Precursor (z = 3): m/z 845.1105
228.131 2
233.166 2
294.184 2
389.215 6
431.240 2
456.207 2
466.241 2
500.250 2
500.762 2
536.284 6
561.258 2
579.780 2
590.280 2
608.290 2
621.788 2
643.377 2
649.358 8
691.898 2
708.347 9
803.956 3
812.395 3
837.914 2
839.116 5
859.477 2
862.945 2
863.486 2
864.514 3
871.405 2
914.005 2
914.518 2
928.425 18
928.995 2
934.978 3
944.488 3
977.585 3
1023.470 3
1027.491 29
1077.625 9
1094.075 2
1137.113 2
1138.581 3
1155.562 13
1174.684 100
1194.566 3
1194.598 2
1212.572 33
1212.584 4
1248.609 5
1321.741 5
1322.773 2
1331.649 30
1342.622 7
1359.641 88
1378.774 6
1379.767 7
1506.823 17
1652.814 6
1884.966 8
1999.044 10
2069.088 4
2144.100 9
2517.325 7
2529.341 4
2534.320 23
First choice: HQSLGGQYGVQGFPTIK[hydroxyisobutyryl]IFGANK
Estimated probability: 0.90
Error: -1.1 ppm
Share of listed intensity explained: 76%
Bonds covered: 13 of 22
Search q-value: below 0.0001
Taxon: Mus musculus
Measured neutral mass: 2532.310 Da
Residues the ladder does not order: H1-L4, G5-Q7, T15-I16, G20-K23
Peak assignments: 1174.684: y10, 1359.641: b13, 1212.572: b12, 1331.649: a13, 1027.491: b10, 928.425: b9, 1506.823: y13, 1155.562: b11, 1077.625: y9, 708.347: b7, 1884.966: b17, 649.358: y6, 1342.622: b13-17, 1379.767: y12 13C, 389.215: y4, 1378.774: y12, 536.284: y5, 1652.814: b16-18, 1321.741: y11, 839.116: p-18(3+), 1194.566: b12-18, 466.241: b4, 863.486: y7, 871.405: b8, 456.207: b9-17(2+)

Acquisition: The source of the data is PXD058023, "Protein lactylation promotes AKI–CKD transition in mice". Taxon: Mus musculus. Sample conditions: material: kidney. The enzyme used for digestion was trypsin. Measurements were performed with timsTOF Pro as the instrument. Peaks come from MaxQuant's processed lists, in which most multiply charged fragments are given as 1+.